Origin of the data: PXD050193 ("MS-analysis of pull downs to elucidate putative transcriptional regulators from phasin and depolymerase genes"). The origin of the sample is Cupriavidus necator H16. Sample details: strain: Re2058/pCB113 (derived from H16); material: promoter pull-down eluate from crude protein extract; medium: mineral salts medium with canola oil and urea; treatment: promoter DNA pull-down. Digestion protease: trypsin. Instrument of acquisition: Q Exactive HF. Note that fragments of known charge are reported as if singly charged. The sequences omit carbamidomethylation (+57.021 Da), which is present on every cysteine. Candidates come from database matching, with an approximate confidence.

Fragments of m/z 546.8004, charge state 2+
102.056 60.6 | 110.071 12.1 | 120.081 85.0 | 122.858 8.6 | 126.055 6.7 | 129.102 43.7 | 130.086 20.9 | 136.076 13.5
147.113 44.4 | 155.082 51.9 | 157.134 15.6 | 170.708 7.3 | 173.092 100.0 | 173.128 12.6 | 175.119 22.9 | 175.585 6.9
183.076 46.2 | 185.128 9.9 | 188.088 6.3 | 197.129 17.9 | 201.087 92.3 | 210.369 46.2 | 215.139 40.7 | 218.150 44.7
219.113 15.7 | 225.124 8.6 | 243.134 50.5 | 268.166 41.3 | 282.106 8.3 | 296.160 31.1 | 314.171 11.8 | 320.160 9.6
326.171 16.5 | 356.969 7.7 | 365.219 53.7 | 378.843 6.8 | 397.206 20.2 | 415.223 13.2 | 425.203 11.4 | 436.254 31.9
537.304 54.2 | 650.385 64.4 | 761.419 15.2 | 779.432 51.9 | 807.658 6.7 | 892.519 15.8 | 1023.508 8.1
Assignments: 147.113 [y1 +K], 218.150 [y2 +A], 365.219 [y3 +F], 436.254 [y4 +A], 537.304 [y5 +T], 650.385 [y6 +L], 779.432 [y7 +E], 892.519 [y8 +I], 201.087 [b2 +EA], 314.171 [b3 +I], 129.102 [y1-H2O], 130.086 [y1-NH3], 761.419 [y7-H2O], 183.076 [b2-H2O], 296.160 [b3-H2O], 425.203 [b4-H2O], 102.056 [a1], 173.092 [a2], 157.134 [int AI-CO], 185.128 [int AI], 197.129 [int LT-H2O], 215.139 [int LT], 219.113 [int AF], 225.124 [int IE-H2O], 243.134 [int IE], 320.160 [int TAF], 120.081 [imm(F)]
Best candidate: EAIELTAFAK
Confidence: 99%
Next best: -
Mods: none | Chemical formula: C50H81N11O16 | Theoretical neutral mass: 1091.5863 Da | Share of listed intensity explained: 76% | Bonds covered: 8 of 9 | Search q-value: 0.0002 | Source protein: 4-hydroxy-tetrahydrodipicolinate synthase (dapA, Q0KCC6) | Taxon: Cupriavidus necator | Order not fixed by the main ion series: E1-A2